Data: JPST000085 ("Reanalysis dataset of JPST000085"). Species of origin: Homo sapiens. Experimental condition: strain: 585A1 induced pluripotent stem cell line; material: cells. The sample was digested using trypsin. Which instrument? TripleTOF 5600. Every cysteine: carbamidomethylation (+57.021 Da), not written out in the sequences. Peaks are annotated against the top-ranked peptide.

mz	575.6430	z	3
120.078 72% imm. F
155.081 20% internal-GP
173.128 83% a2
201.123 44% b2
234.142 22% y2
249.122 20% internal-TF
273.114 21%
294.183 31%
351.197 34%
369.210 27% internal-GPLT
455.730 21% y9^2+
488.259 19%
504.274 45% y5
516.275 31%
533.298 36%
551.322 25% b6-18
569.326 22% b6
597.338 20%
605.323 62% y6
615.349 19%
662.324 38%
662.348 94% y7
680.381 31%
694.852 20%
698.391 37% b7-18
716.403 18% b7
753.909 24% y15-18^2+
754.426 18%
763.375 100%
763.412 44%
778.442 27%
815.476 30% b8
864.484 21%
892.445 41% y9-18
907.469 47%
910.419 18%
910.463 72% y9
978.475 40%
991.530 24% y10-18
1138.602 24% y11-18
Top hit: SIGPLTFVFTGTGNVSK, probability 0.99
Theoretical neutral mass: 1723.9145 Da
Mass error: -4.2 ppm
Intensity explained: 57%
Backbone bonds with an ion: 8 of 16
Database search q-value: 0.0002
Protein: Alpha-aminoadipic semialdehyde synthase, mitochondrial (AASS, Q9UDR5)
Measured neutral mass: 1723.907 Da
Order not shown by the fragments: S1-I2, G3-T6, F9-T10, G13-V15, S16-K17